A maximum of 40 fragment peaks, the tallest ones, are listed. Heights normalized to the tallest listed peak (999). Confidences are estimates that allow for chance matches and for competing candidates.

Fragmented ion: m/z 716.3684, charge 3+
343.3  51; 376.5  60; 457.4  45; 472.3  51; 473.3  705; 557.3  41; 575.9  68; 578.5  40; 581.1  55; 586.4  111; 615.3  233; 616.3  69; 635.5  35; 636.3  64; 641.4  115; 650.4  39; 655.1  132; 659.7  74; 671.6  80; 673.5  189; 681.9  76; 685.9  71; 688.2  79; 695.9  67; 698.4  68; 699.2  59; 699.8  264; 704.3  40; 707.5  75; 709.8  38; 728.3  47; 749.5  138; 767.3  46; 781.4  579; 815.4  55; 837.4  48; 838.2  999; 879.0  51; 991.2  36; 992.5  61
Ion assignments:
  376.5 y1
  473.3 y2
  575.9 b9 2+
  586.4 y3
  641.4 b10-H2O 2+
  650.4 b10 2+
  699.8 b11 2+
  707.5 b4
  749.5 y4
  781.4 b12 2+
  838.2 b13 2+
Top candidate: (+229.16)-EGYQGDGLTC(+45.99)VYIPK(+229.16)
Probability: 90%
PTMs: a TMT 6/10/11-plex tag on the N-terminus, methylthio (MMTS) blocking on C10 and a TMT 6/10/11-plex tag on K15 | Molecular formula: C90[13C]8H153N19[15N]2O28S2 | Backbone bonds with an ion: 7 of 14 | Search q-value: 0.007 | Source protein: Nephronectin (NPNT, Q6UXI9) | Organism: Homo sapiens | Measured neutral mass: 2146.083 Da | Residues the ladder does not order: E1-Q4, G5-T9

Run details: Sample origin: Homo sapiens. Proteolysis: trypsin. Spectra were recorded on Orbitrap Fusion Lumos using CID fragmentation. Expect fragment mass errors of up to 0.5 m/z.